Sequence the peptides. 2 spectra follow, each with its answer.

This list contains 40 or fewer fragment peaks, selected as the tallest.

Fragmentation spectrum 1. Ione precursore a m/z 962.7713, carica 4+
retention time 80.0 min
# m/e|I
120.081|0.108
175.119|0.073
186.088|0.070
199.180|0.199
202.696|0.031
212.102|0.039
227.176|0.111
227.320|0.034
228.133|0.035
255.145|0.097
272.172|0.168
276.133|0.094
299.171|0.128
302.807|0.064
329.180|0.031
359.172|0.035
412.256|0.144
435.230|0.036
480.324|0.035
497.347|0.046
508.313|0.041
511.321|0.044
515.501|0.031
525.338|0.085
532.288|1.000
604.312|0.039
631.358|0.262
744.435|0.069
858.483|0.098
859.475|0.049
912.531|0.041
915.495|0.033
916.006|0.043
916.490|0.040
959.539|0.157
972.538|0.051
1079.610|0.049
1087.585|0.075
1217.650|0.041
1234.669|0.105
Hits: {"LIGQIVSSITASLRFDGALNVDLTEFQTNLVPYPR": "fairly confident, 90%"}
Formula: C174H279N45O53; Order not fixed by the main ion series: G3-Q4, V6-A18, L19-E25
Annotation: y1 = 175.119, y2 = 272.172, y3 = 435.230, y4 = 532.288, y5 = 631.358, y6 = 744.435, y7 = 858.483, y8 = 959.539, y9 = 1087.585, y10 = 1234.669, b2 = 227.176, b4 = 412.256, b5 = 525.338, b18++ = 915.495, y2-NH3 = 255.145, y10-NH3 = 1217.650, b5-NH3 = 508.313, a2 = 199.180, a5 = 497.347, internal GQ = 186.088, internal LN = 228.133, internal FQ = 276.133, internal IGQ = 299.171, internal TNL = 329.180, imm. F = 120.081

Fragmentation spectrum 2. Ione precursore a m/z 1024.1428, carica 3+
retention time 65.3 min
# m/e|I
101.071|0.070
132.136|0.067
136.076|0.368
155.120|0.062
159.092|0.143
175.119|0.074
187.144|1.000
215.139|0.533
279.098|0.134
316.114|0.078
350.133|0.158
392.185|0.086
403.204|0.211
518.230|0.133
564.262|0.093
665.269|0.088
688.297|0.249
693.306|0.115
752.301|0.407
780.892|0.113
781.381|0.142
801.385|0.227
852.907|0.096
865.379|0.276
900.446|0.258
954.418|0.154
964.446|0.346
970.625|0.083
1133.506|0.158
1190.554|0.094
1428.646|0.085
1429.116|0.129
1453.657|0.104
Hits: {"TLYDAELSQMQSHISDTSVVLSM(+15.99)DNNR": "fairly confident, 90%"}
Formula: C126H204N36O49S2; Order not fixed by the main ion series: T1-L2, Y3-A5, L7-I14, D16-V19
Annotation: y1 = 175.119, y3 = 403.204, y4 = 518.230, y5 = 665.269, y6 = 752.301, y7 = 865.379, y8 = 964.446, y13 = 1453.657, y25++ = 1428.646, b2 = 215.139, b5 = 564.262, b6 = 693.306, b15++ = 852.907, y6-CH4SO = 688.297, y7-CH4SO = 801.385, y8-CH4SO = 900.446, y10-NH3 = 1133.506, a2 = 187.144, internal YD = 279.098, internal DAE = 316.114, internal YDA = 350.133, imm. Q = 101.071, imm. Y = 136.076

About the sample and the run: Species in the dataset: Mus musculus and Rattus norvegicus. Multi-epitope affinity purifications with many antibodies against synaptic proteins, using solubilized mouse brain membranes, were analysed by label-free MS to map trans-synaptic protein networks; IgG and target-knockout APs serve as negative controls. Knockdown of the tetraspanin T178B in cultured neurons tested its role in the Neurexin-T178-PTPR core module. Sample details: genotype: T178B knockdown (shRNA); treatment: affinity purification with anti-PTPRS; method: Q Exactive HF-X, HCD top25. Digestion: trypsin.